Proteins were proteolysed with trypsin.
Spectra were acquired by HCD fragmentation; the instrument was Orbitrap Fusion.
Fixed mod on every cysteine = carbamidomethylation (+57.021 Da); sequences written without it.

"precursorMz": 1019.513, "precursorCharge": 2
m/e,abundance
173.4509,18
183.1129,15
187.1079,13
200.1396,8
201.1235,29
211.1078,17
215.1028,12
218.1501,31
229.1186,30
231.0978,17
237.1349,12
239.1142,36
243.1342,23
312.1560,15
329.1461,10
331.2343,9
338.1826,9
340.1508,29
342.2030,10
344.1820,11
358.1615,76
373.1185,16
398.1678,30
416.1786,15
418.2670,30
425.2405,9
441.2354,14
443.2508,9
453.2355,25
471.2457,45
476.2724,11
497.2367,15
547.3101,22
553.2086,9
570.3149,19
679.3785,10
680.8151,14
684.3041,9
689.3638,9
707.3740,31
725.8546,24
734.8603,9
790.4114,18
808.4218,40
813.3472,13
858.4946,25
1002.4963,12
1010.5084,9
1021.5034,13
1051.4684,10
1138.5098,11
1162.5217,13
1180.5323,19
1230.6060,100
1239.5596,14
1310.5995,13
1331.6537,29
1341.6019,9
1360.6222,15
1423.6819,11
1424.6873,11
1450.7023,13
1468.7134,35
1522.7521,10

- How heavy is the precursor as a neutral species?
  In daltons, 2037.011, from (m/z − 1.00728) × 2.

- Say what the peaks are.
  218.1501 [y2] | 331.2343 [y3] | 418.2670 [y4] | 547.3101 [y5] | 858.4946 [y8] | 1230.6060 [y11] | 1331.6537 [y12] | 1468.7134 [y13] | 734.8603 [y13++] | 229.1186 [b2] | 358.1615 [b3] | 471.2457 [b4] | 570.3149 [b5] | 707.3740 [b6] | 808.4218 [b7] | 1180.5323 [b10] | 200.1396 [y2-H2O] | 1450.7023 [y13-H2O] | 725.8546 [y13-H2O++] | 211.1078 [b2-H2O] | 340.1508 [b3-H2O] | 453.2355 [b4-H2O] | 689.3638 [b6-H2O] | 790.4114 [b7-H2O] | 1002.4963 [b9-H2O] | 1162.5217 [b10-H2O] | 1360.6222 [b12-H2O] | 680.8151 [b12-H2O++] | 201.1235 [a2] | 443.2508 [a4] | 679.3785 [a6] | 1010.5084 [parent-H2O++] | 237.1349 [internal VH] | 239.1142 [internal HT] | 243.1342 [internal EL] | 338.1826 [internal VHT] | 342.2030 [internal VEL] | 344.1820 [internal TIE] | 373.1185 [internal PDC] | 441.2354 [internal PTIE] | 684.3041 [internal PDCPTI]

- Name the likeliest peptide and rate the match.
  EVELVHTPDCPTIESLAK
Confidence: 0.99

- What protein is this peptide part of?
  Proline--tRNA ligase (proS, Q8RIE2), residues 250 to 267.

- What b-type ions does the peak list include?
  b2, b3, b4, b5, b6, b7 and b10.